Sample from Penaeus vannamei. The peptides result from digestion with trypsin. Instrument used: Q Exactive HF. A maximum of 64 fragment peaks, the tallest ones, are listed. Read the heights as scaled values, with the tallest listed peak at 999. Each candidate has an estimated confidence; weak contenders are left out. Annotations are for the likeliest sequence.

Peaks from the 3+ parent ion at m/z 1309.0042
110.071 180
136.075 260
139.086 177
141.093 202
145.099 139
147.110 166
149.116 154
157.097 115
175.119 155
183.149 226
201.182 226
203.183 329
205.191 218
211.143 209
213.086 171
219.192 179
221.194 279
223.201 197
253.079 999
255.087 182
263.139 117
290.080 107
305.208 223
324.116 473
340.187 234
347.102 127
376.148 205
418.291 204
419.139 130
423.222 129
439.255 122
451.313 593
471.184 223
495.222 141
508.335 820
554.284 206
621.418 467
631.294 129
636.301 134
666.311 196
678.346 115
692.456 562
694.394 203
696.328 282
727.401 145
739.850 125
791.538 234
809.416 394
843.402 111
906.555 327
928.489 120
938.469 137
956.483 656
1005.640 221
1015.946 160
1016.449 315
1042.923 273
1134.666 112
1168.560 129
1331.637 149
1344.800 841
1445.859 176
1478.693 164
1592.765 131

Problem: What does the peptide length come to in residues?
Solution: A total of 33 residues.

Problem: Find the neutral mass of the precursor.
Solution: First m/z − 1.00728, then × 3: 3923.991 Da.

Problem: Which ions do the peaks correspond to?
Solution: 451.313 (y1), 508.335 (y2), 621.418 (y3), 692.456 (y4), 791.538 (y5), 906.555 (y6), 1005.640 (y7), 1134.666 (y8), 1344.800 (y10), 1445.859 (y11), 696.328 (b6), 809.416 (b7), 956.483 (b8), 1168.560 (b10), 1331.637 (b11), 666.311 (b11^2), 1478.693 (b12), 739.850 (b12^2), 938.469 (b8-H2O), 928.489 (a8), 183.149 (PL-CO internal), 211.143 (PL internal), 213.086 (PD internal), 290.080 (C[Carbamidomethyl]E internal), 340.187 (PLE internal), 347.102 (C[Carbamidomethyl]EG internal), 376.148 (PDY internal), 439.255 (PLEV internal), 554.284 (PLEVD internal), 636.301 (PDYFI internal), 110.071 (imm H), 136.075 (imm Y)

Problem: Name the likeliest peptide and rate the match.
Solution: LTQTHDLFPDYFILGTEAC[Carbamidomethyl]EGATPLEVDVALGK[iTRAQ8plex] (99%)